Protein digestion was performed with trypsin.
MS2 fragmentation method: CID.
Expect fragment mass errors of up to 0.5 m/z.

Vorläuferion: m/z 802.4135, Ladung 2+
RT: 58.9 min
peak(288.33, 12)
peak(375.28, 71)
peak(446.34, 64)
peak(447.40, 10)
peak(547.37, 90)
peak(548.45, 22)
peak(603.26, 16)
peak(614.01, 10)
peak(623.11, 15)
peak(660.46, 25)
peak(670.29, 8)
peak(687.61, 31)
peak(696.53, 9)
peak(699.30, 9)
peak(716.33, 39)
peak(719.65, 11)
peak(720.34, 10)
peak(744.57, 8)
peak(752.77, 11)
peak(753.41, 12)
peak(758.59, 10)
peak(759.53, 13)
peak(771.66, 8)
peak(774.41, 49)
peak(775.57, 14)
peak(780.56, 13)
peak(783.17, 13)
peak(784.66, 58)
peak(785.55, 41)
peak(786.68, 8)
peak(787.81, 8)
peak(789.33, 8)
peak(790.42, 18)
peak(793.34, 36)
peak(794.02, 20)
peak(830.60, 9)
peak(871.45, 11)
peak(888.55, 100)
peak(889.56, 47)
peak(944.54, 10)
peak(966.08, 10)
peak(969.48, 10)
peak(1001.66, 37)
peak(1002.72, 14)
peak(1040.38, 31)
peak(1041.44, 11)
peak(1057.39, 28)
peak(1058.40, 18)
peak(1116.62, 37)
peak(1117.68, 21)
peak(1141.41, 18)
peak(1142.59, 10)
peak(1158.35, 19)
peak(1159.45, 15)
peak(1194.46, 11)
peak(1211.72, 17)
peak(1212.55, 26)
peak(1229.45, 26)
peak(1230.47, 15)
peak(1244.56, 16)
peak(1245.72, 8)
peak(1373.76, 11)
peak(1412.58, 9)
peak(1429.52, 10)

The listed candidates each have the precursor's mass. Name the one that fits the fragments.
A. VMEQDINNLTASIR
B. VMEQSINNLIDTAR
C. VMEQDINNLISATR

A, that is, VMEQDINNLTASIR.

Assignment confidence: firm, 99%
Ion assignments: 288.33 (y2); 375.28 (y3); 446.34 (y4); 547.37 (y5); 660.46 (y6); 774.41 (y7); 888.55 (y8); 1001.66 (y9); 1116.62 (y10); 1244.56 (y11); 623.11 (y11++); 1373.76 (y12); 687.61 (y12++); 603.26 (b5); 716.33 (b6); 944.54 (b8); 1057.39 (b9); 871.45 (y8-NH3); 699.30 (b6-NH3); 1212.55 (b11-NH3); 793.34 (prec-H2O++); 447.40 (y4 isotope); 548.45 (y5 isotope); 775.57 (y7 isotope); 889.56 (y8 isotope); 1002.72 (y9 isotope); 1058.40 (b9 isotope); 1117.68 (y10 isotope); 1245.72 (y11 isotope)